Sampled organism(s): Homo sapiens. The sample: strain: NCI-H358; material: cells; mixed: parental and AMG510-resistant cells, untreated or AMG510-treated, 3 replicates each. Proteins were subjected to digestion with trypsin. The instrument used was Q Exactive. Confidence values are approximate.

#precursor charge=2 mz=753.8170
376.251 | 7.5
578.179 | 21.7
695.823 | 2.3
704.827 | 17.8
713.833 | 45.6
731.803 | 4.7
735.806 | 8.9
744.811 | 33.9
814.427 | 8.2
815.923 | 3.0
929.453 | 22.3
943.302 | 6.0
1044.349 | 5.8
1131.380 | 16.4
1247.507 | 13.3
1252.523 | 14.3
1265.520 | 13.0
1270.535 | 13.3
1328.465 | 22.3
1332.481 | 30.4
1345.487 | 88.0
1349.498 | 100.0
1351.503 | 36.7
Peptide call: (tmtpro)-ASTSYDY(ph)C(cam)R
How sure: 99%
Formula: C54[13C]7H93N14[15N]2O24PS | Monoisotopic mass: 1505.6183 Da | Precursor mass error: +0.8 ppm | Backbone bonds with an ion: 5 of 8 | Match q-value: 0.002 | Residues whose order the peaks leave open: S4-Y5, Y7-R9
Assigned peaks: 744.81 precursor-18(2+), 929.45 b6, 578.18 y3, 704.83 precursor-98(2+), 1131.38 y8, 814.43 b5, 376.25 b1, 943.30 y6, 1044.35 y7